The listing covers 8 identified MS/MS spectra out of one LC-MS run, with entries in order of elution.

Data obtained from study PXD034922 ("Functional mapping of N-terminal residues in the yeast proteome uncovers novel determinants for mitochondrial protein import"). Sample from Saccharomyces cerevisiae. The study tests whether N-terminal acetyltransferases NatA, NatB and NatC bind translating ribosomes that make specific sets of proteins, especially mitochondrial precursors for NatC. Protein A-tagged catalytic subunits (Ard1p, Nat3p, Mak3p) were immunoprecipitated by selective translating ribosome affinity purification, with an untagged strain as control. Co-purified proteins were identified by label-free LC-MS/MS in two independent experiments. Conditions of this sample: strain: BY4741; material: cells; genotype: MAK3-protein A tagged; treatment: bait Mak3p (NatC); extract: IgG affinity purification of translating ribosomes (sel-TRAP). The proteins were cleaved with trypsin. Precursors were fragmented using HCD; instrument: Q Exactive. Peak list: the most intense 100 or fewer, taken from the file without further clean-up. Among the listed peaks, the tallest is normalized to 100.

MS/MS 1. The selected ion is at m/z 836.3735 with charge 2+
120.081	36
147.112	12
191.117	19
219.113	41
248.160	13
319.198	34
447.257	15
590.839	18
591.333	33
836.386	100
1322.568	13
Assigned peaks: b2+ = 219.113; immonium F = 120.081; y3+ = 319.198; a2+ = 191.117; y4+ = 447.257; y2+ = 248.160; y1+ = 147.112
Sequence: FAMDNEM(+15.99)EQLQATK
ID confidence: 85%
PTMs: oxidation on M7; Elemental formula: C69H110N18O26S2; Monoisotopic mass: 1670.7280 Da; Precursor mass error: +2.7 ppm; Precursor neutral mass: 1670.732 Da

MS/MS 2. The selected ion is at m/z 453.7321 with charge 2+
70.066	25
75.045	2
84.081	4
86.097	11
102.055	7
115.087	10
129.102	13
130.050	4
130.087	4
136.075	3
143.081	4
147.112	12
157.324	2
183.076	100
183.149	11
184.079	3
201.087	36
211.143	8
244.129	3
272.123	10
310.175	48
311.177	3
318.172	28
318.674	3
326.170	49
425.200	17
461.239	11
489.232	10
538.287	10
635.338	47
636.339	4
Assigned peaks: b2-H2O+ = 183.076; internal-PLD = 326.170; y2+ = 310.175; y5+ = 635.338; b2+ = 201.087; y5++ = 318.172; immonium P = 70.066; y3+ = 425.200; y1-H2O+ = 129.102; y1+ = 147.112; internal-PL-CO = 183.149; immonium L/I = 86.097; internal-AA-CO = 115.087; y4+ = 538.287; internal-PLDY = 489.232; b3+ = 272.123; internal-PL = 211.143; a1+ = 102.055; immonium K-NH3 = 84.081; b1+ = 130.050; y5+ 13C = 636.339; y1-NH3+ = 130.087; internal-AA = 143.081; immonium Y = 136.075; b2-H2O+ 13C = 184.079; a3+ = 244.129; y5++ 13C = 318.674; y2+ 13C = 311.177
Sequence: (+42.01)-SAAPLDYK
ID confidence: 99%
PTMs: acetylation on the N-terminus; Elemental formula: C41H63N9O14; Monoisotopic mass: 905.4494 Da; Precursor mass error: +0.2 ppm; Precursor neutral mass: 905.450 Da

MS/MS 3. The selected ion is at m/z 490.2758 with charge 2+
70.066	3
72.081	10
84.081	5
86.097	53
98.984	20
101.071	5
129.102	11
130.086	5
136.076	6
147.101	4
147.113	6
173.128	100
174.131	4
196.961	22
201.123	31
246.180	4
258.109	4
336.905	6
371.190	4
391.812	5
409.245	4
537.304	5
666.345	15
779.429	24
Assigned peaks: a2+ = 173.128; immonium L/I = 86.097; b2+ = 201.123; y6+ = 779.429; y5+ = 666.345; y1-H2O+ = 129.102; immonium V = 72.081; immonium Y = 136.076; y1+ = 147.113; y4+ = 537.304; immonium Q = 101.071; immonium K-NH3 = 84.081; y1-NH3+ = 130.086; internal-EQ = 258.109; internal-LEQ = 371.190; y2+ = 246.180; y3+ = 409.245; a2+ 13C = 174.131
Sequence: SLLEQYVK
ID confidence: 99%
PTMs: none; Elemental formula: C45H74N10O14; Monoisotopic mass: 978.5386 Da; Precursor mass error: -1.6 ppm; Precursor neutral mass: 978.537 Da

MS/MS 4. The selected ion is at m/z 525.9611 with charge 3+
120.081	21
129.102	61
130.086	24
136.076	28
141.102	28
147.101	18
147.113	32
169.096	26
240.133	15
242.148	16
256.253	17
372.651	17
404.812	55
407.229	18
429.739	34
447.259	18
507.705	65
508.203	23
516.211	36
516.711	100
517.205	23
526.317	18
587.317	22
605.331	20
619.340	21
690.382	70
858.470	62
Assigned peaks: y7+ = 690.382; y9+ = 858.470; y1-H2O+ = 129.102; y9++ = 429.739; y1+ = 147.113; immonium Y = 136.076; internal-PA-CO = 141.102; internal-PA = 169.096; y1-NH3+ = 130.086; b5-H2O+ = 587.317; y6+ = 619.340; b5+ = 605.331; y4+ = 447.259; b2+ = 242.148; internal-PAA = 240.133
Sequence: QIISYLPAATATQAK
ID confidence: 99%
PTMs: none; Elemental formula: C71H118N18O22; Monoisotopic mass: 1574.8668 Da; Precursor mass error: -3.4 ppm; Precursor neutral mass: 1574.861 Da

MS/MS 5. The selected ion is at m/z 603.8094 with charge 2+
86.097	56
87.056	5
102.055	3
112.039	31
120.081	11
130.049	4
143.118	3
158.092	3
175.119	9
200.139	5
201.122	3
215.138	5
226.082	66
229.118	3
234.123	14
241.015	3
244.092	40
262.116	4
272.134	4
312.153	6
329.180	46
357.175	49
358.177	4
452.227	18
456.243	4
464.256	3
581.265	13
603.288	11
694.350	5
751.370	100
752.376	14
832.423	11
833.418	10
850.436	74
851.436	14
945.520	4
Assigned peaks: y6+ = 751.370; y7+ = 850.436; b2-H2O+ = 226.082; immonium L/I = 86.097; b3+ = 357.175; a3+ = 329.180; b2+ = 244.092; y3+ = 452.227; y7+ 13C = 851.436; y6+ 13C = 752.376; y4+ = 581.265; y7-H2O+ = 832.423; y1+ = 175.119; y5+ = 694.350; immonium N = 87.056; y2-NH3+ = 272.134; b1+ = 130.049; b3+ 13C = 358.177; b4+ = 456.243; y1-NH3+ = 158.092; a1+ = 102.055
Sequence: (+42.01)-SNIVGIEYNR
ID confidence: 99%
PTMs: acetylation on the N-terminus; Elemental formula: C52H83N15O18; Monoisotopic mass: 1205.6041 Da; Precursor mass error: +0.2 ppm; Precursor neutral mass: 1205.604 Da

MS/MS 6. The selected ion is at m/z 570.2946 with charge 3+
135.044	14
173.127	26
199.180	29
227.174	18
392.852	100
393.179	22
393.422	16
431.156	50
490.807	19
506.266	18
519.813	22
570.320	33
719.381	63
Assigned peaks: y7+ = 719.381; internal-PMSD = 431.156; a2+ = 199.180; y3+ = 393.179; y4+ = 506.266; b2+ = 227.174
Sequence: LIYAPMSDVGGVLMDK
ID confidence: 90%
PTMs: none; Elemental formula: C76H125N17O23S2; Monoisotopic mass: 1707.8576 Da; Precursor mass error: +2.6 ppm; Precursor neutral mass: 1707.862 Da

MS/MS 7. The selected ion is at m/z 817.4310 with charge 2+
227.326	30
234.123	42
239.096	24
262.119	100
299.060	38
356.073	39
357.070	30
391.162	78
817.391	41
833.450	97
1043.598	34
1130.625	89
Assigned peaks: b2+ = 262.119; y7+ = 833.450; y10+ = 1130.625; b3+ = 391.162; a2+ = 234.123; y9+ = 1043.598
Sequence: NFEISPIPNNFLTK
ID confidence: 90%
PTMs: none; Elemental formula: C76H116N18O22; Monoisotopic mass: 1632.8512 Da; Precursor mass error: -2.3 ppm; Precursor neutral mass: 1632.847 Da

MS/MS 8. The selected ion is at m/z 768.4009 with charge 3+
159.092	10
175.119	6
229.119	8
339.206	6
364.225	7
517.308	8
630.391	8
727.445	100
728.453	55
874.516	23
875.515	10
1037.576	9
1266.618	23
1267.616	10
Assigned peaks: y6+ = 727.445; y6+ 13C = 728.453; b11+ = 1266.618; y7+ = 874.516; b11+ 13C = 1267.616; immonium W = 159.092; y7+ 13C = 875.515; y8+ = 1037.576; b2+ = 229.119; y5+ = 630.391; y4+ = 517.308; y6++ = 364.225; y1+ = 175.119
Sequence: VELVHTTEGWNYFPIQTLR
ID confidence: 90%
PTMs: none; Elemental formula: C107H159N27O30; Monoisotopic mass: 2302.1746 Da; Precursor mass error: +2.7 ppm; Precursor neutral mass: 2302.181 Da